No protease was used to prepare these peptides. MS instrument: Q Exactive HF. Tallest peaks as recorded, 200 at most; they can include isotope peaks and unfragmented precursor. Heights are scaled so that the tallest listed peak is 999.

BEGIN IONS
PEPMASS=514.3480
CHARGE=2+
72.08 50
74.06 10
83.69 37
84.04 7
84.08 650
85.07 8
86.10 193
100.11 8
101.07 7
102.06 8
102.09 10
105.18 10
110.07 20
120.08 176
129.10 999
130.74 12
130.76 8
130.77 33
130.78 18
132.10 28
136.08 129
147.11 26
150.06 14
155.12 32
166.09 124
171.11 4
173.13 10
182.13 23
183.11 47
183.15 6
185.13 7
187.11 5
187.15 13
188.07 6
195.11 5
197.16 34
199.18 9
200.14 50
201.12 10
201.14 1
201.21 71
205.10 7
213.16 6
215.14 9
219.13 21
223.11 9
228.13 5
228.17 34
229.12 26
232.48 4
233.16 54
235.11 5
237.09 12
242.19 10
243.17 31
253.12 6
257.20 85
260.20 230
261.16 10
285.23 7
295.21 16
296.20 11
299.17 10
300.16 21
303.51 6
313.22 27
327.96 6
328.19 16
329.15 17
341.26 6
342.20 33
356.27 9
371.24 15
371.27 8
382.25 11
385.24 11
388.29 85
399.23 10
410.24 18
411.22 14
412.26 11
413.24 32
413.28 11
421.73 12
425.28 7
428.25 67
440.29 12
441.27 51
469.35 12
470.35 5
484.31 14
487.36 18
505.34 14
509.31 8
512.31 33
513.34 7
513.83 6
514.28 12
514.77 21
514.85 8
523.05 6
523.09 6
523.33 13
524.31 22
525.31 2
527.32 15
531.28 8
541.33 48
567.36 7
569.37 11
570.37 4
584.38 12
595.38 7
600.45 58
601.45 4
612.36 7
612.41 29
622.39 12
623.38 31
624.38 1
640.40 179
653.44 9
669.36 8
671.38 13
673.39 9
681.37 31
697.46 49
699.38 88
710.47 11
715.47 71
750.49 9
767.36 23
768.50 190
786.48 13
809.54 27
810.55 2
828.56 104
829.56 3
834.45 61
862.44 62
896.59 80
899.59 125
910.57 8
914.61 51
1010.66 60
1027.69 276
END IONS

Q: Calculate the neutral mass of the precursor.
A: Mass (neutral) 1026.681 Da, computed as (m/z − 1.00728) × 2.

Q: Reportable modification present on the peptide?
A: Modifications to report: none.

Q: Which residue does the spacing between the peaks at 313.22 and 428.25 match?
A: The match is aspartate (D): gap 115.03, residue mass 115.03.

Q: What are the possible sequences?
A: KALDLVKKL 99%

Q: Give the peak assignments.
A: imm. V = 72.08 | imm. K-17 = 84.08 | imm. L/I = 86.10 | y1 = 132.10 | b2-18 = 182.13 | b2-17 = 183.11 | b2 = 200.14 | b2 iso1 = 201.14 | y2-18 = 242.19 | y2-17 = 243.17 | y2 = 260.20 | a3 = 285.23 | b3-18 = 295.21 | b3-17 = 296.20 | int(ALD) = 300.16 | b3 = 313.22 | int(DLV) = 328.19 | int(LVK) = 341.26 | int(LDL) = 342.20 | int(VKK) = 356.27 | y3-17 = 371.27 | y3 = 388.29 | b4-18 = 410.24 | b4-17 = 411.22 | int(ALDL) = 413.24 | b4 = 428.25 | b8-17^2+ = 440.29 | int(LDLV) = 441.27 | y4-18 = 469.35 | y4-18 iso1 = 470.35 | y4 = 487.36 | precursor-18^2+ = 505.34 | b5-18 = 523.33 | b5-17 = 524.31 | b5-17 iso1 = 525.31 | b5 = 541.33 | y5 = 600.45 | y5 iso1 = 601.45 | a6 = 612.41 | b6-18 = 622.39 | b6-17 = 623.38 | b6-17 iso1 = 624.38 | b6 = 640.40 | y6-18 = 697.46 | y6 = 715.47 | b7-18 = 750.49 | b7 = 768.50 | y7 = 828.56 | y7 iso1 = 829.56 | b8 = 896.59 | y8 = 899.59 | precursor = 1027.69

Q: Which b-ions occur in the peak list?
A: b2, b3, b4, b5, b6, b7 and b8.

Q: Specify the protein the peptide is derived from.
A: Serine/threonine-protein kinase Chk2 (CHEK2, O96017), residues 458 to 466.

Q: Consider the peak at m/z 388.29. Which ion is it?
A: m/z 388.29 is labelled y3, which refers to the last 3 residues (KKL), charge 1+.

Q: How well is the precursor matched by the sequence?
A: The mass error is +1.3 ppm, as the calculated m/z is 514.3473.